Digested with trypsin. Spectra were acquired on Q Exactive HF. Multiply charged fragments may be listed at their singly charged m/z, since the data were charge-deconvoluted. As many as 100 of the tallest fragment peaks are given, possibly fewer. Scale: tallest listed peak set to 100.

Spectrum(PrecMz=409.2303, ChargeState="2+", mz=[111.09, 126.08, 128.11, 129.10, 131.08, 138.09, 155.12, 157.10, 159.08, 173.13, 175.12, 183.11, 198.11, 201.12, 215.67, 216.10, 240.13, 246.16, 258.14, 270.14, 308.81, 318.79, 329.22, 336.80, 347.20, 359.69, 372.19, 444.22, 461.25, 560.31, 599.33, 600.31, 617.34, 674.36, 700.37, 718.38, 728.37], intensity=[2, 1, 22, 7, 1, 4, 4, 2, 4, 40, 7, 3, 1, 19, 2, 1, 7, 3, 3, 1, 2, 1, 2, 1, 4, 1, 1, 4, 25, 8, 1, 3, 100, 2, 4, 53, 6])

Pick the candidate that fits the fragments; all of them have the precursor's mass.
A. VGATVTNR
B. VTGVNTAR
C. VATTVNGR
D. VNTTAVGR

VTGVNTAR, listed as B. b and y ions with a match: 4 for A, 10 for B, 3 for C and 3 for D.

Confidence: secure
Peak annotations: 129.10 (internal GV-CO), 131.08 (internal TG-CO), 157.10 (internal GV), 159.08 (internal TG), 173.13 (a2), 175.12 (y1), 183.11 (b2-H2O), 201.12 (b2), 216.10 (internal NT), 240.13 (b3-H2O), 246.16 (y2), 258.14 (b3), 347.20 (y3), 359.69 (y7 2+), 372.19 (internal TGVN), 444.22 (y4-NH3), 461.25 (y4), 560.31 (y5), 599.33 (y6-H2O), 600.31 (y6-NH3), 617.34 (y6), 700.37 (y7-H2O), 718.38 (y7)